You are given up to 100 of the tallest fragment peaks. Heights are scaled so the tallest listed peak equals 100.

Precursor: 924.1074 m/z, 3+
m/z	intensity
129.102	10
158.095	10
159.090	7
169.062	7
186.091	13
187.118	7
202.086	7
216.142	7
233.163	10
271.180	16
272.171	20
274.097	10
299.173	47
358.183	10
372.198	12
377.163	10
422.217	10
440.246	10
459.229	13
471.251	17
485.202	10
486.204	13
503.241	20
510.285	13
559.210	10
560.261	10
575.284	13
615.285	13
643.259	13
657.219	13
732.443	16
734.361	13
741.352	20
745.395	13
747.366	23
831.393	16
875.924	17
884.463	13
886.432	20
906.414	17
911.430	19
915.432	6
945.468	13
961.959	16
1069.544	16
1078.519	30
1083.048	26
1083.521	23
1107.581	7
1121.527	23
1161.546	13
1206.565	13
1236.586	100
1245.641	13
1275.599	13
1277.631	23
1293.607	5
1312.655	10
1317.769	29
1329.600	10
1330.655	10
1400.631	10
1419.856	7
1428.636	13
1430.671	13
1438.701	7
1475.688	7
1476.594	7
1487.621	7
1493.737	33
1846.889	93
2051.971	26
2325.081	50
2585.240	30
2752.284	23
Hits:
1. NALFC[Carbamidomethyl]LETAWASISQSQESHVYTK (confidence 0.99)
PTMs: carbamidomethylation on C5
Bond coverage: 12 of 23
Neutral mass: 2769.300 Da
Fragment assignments:
ion	m/z
y21^2+	1236.586
y20	2325.081
b3	299.173
y13	1493.737
y9	1078.519
y22	2585.240
y18	2051.971
y13^2+	747.366
y16^2+	911.430
y15^2+	875.924
a3	271.180
y17^2+	961.959
y4	510.285
b10	1206.565
y11-18	1275.599
a2	158.095
y1-18	129.102
imm. W	159.090
b2-17	169.062
y11	1293.607

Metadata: Proteolysis: trypsin. The instrument was TripleTOF 5600.